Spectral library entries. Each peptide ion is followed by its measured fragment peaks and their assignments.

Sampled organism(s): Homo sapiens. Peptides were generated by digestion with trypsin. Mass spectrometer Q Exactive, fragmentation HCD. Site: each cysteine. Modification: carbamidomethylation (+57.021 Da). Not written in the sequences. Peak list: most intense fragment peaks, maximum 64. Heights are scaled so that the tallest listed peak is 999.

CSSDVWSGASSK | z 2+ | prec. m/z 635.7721
101.07 471 internal GA-28
110.07 70
111.06 93
116.02 63
129.07 122 internal GA
129.10 427 y1-18
130.09 83 y1-17
133.04 666 a1
136.08 194
147.11 171 y1
157.06 449
159.09 174 immonium W
175.05 144
175.12 139
182.08 79
198.12 184
203.05 107
209.09 63
220.07 748 a2
226.12 495
230.06 144 b2-18
234.14 183 y2
248.07 517 b2
309.15 97
317.09 159 b3-18
321.18 331 y3
325.19 187
335.10 122 b3
354.18 185
355.18 276
392.21 108 y4
409.23 105
415.09 101
425.25 60
426.25 97
432.12 138 b4-18
433.10 87
437.22 65
449.24 368 y5
450.13 416 b4
453.25 95
454.25 245
477.26 69
490.24 59
495.69 59
504.17 81
506.26 104
507.26 380
521.20 115 a5
522.20 66
536.27 741 y6
543.32 107
544.20 115
544.70 89
549.20 59 b5
553.21 94
607.39 82
722.35 999 y7
755.37 66
821.41 286 y8
936.44 257 y9
1023.47 487 y10
1110.50 150 y11
1111.49 68
Estimated probability: 99%